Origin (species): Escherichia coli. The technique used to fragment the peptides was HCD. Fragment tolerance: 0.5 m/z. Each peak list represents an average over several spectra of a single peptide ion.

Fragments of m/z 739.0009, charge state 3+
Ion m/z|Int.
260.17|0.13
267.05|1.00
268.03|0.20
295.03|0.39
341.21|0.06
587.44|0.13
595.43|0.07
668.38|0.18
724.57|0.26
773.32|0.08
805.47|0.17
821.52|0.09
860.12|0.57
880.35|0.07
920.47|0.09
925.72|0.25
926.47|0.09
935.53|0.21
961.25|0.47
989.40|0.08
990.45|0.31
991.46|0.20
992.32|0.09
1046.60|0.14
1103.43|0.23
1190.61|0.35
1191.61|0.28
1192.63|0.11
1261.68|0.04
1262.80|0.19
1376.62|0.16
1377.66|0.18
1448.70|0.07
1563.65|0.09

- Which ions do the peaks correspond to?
  267.05 = a2, 295.03 = b2, 668.38 = y5, 724.57 = y12(2+), 805.47 = y6, 821.52 = b8-18, 860.12 = y15(2+), 925.72 = y16(2+), 961.25 = y17(2+), 990.45 = y8, 991.46 = y8 13C, 1103.43 = y9, 1190.61 = y10, 1191.61 = y10 13C, 1376.62 = y11

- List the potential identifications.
  1) MYAMGVDAWSLANHFSQMR | 0.99

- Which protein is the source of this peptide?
  Penicillin-binding protein activator LpoA (lpoA, P45464), residues 620 to 638.

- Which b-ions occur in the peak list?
  b2.

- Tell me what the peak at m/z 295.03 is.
  The peak at m/z 295.03 is b2: the first 2 residues (MY), charge 1+.